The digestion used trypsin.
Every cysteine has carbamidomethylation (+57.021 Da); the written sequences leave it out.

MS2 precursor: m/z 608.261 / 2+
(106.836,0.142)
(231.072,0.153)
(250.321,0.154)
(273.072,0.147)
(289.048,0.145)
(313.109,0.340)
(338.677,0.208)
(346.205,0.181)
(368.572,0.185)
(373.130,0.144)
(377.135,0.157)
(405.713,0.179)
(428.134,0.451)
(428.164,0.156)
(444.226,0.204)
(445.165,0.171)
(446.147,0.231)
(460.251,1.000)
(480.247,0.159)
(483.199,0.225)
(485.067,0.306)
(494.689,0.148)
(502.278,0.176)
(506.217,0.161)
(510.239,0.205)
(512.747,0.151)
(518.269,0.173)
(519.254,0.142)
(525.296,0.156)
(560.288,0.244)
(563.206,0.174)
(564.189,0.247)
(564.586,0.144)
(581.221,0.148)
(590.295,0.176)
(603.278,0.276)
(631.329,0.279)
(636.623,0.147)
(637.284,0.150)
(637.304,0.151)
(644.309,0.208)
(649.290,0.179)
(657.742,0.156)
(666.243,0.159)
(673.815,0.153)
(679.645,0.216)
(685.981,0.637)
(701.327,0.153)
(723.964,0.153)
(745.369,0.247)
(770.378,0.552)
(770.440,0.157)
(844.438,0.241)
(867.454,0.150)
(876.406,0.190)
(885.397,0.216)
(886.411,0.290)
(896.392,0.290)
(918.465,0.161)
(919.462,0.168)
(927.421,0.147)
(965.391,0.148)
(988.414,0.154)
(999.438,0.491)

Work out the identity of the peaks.
346.205 -> y3 +QAK, 460.251 -> y4 +N, 770.378 -> y6 +YF, 885.397 -> y7 +D, 999.438 -> y8 +N, 446.147 -> b4, 590.295 -> y5-NH3, 313.109 -> b3-H2O, 428.134 -> b4-H2O

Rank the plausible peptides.
1) DTNDYFNQAK | 99%

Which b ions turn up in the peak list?
b4.

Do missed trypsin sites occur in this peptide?
Count: 0.

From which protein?
tRNA (32-2'-O)-methyltransferase regulator THADA (THADA, Q6YHU6), residues 999 to 1008.